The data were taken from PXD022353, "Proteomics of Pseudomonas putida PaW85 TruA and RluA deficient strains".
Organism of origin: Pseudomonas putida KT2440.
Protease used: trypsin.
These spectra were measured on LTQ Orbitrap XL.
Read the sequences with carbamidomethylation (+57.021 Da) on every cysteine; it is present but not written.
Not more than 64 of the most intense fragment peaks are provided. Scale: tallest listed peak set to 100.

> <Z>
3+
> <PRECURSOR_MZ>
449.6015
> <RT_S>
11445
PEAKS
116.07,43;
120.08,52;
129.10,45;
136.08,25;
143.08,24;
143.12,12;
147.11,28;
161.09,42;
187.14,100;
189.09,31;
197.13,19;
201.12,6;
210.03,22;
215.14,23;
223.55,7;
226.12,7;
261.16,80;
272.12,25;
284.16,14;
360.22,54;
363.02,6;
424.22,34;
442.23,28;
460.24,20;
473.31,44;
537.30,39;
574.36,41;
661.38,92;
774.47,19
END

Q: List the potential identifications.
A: STTIGILSTLVNK
Probability: 99%
Alternatives: nothing close

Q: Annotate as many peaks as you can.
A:
- y1-H2O, 129.10
- y1, 147.11
- a2, 161.09
- internal TI-CO, 187.14
- b2, 189.09
- internal TI-H2O, 197.13
- internal LS, 201.12
- internal TI, 215.14
- y2, 261.16
- b3-H2O, 272.12
- y3, 360.22
- b5-H2O, 442.23
- b5, 460.24
- y4, 473.31
- y5, 574.36
- y6, 661.38
- y7, 774.47

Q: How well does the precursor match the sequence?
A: That is an error of +0.7 ppm, since the calculated m/z is 449.6012.

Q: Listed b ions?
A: b2 and b5.